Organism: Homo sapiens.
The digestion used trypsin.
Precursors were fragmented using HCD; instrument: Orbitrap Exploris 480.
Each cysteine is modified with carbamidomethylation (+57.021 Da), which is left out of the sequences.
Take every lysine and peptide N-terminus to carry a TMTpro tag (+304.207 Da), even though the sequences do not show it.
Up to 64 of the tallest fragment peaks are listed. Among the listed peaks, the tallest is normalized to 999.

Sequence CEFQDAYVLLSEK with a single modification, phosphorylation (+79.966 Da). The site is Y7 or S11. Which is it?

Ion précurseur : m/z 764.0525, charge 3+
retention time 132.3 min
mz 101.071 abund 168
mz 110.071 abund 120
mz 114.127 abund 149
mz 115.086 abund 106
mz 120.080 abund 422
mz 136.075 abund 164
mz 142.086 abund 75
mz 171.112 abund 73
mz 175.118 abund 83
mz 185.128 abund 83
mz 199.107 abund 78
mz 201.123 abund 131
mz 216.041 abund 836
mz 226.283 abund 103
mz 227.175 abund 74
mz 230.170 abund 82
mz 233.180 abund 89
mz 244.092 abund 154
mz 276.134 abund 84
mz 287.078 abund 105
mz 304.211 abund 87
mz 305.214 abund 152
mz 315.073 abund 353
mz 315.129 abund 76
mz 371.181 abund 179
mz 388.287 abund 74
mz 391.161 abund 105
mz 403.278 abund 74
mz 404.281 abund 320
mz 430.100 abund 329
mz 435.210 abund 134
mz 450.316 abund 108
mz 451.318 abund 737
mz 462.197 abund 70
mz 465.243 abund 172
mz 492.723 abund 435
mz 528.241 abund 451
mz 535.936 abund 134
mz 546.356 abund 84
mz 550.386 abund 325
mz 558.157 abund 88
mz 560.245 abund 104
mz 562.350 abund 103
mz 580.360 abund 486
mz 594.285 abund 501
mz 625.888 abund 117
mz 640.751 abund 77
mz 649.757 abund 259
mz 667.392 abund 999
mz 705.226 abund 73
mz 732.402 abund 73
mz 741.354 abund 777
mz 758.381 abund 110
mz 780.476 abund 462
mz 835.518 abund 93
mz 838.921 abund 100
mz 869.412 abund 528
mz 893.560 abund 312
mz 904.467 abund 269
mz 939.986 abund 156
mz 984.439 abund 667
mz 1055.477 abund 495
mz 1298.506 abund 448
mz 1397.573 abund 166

Judged by y3 at 667.392, y4 at 780.476 and b7 at 1298.506, the fit is to Y7 and not to S11. The site of modification is Y7; the peptide is CEFQDAY[+79.9663]VLLSEK.

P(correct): 0.99
Interpreted peaks: y1 (451.318), y2 (580.360), y3 (667.392), y4 (780.476), y5 (893.560), b1 (465.243), b2 (594.285), b3 (741.354), b4 (869.412), b5 (984.439), b6 (1055.477), b7 (1298.506), b8 (1397.573), y2-H2O (562.350), int. LS (201.123), int. LL (227.175), int. QD (244.092), int. FQ (276.134), int. AY[+79.9663]-CO (287.078), int. AY[+79.9663] (315.073), int. QDA (315.129), int. FQD (391.161), int. DAY[+79.9663] (430.100), int. FQDA (462.197), int. QDAY[+79.9663] (558.157), immonium Q (101.071), immonium F (120.080), immonium Y (136.075), immonium Y(ph) (216.041), cleaved tag (305.214)